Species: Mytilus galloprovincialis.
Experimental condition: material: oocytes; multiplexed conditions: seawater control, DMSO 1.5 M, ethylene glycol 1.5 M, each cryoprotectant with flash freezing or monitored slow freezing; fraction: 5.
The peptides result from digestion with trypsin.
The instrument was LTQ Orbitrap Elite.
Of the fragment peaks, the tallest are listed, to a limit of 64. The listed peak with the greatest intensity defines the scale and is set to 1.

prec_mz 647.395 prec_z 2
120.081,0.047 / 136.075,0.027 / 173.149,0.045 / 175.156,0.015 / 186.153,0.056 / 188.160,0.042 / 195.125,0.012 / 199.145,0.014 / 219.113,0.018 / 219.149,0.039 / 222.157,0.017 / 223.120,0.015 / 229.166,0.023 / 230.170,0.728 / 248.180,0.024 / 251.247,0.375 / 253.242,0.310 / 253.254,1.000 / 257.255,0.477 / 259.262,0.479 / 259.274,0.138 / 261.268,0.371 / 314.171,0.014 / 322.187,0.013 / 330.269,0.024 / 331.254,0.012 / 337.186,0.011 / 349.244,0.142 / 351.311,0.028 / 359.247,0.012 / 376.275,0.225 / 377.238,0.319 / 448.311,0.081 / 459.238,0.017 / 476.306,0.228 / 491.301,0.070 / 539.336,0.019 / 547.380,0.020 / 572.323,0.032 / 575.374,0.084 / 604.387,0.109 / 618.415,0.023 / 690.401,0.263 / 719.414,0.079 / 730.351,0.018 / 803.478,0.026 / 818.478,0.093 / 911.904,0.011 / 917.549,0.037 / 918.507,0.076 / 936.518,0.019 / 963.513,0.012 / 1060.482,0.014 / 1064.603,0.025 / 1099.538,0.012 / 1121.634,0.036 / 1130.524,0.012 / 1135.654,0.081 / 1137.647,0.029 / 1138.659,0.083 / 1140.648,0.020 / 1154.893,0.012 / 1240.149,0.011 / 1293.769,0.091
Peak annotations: 376.28: y1 +K(tmt), 491.30: y2 +D, 604.39: y3 +L, 719.41: y4 +D, 818.48: y5 +V, 917.55: y6 +V, 377.24: b1 +(tmt)-F, 476.31: b2 +V, 575.37: b3 +V, 690.40: b4 +D, 803.48: b5 +L, 918.51: b6 +D, 359.25: y1-NH3, 349.24: a1, 448.31: a2, 547.38: a3, 314.17: int. VVD, 120.08: imm. F, 230.17: cleaved tag
Candidate: (tmt)-FVVDLDK(tmt)
Conf.: confident
Chemical formula: C55[13C]8H102N10[15N]2O16; Calculated mass: 1292.7746 Da; Explained intensity: 39%; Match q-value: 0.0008; From protein: 26S proteasome regulatory subunit T6 (MGAL_10B071667, A0A8B6D762); Position in protein: 106-112